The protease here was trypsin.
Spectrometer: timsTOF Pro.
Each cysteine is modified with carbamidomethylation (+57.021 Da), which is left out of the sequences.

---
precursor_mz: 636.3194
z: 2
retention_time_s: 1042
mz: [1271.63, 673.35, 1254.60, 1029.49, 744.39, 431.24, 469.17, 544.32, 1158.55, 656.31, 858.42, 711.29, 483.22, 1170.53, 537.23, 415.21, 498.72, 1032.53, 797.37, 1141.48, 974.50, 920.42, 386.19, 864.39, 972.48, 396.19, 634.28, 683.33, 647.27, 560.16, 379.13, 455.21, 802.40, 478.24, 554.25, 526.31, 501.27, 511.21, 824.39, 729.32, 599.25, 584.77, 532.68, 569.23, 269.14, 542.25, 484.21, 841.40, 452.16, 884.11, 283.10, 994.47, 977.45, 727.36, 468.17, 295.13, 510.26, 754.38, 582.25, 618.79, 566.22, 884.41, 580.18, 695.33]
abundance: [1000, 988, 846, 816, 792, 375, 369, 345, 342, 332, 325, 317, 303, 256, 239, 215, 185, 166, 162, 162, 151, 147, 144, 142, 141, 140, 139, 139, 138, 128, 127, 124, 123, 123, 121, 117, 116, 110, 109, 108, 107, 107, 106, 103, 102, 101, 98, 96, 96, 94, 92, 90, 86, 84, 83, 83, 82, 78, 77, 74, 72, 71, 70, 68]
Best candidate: LEGNNAELGAQR (confidence 99%)
Mods: none
Chemical formula: C51H86N18O20
Theoretical neutral mass: 1270.6266 Da
Mass error: -1.8 ppm
Explained intensity: 47%
Cleavages seen: 8 of 11
Neutral mass: 1270.624 Da
What each peak is: b4-H2O at 396.19; y4 at 431.24; y9-NH3²⁺ at 478.24; b5-NH3 at 511.21; y5 at 544.32; b6-NH3 at 582.25; y6 at 673.35; b7-NH3 at 711.29; y7-NH3 at 727.36; y7 at 744.39; b8-NH3 at 824.39; b8 at 841.40; y8 at 858.42; y9 at 972.48; y10 at 1029.49; y11 at 1158.55; precursor at 1271.63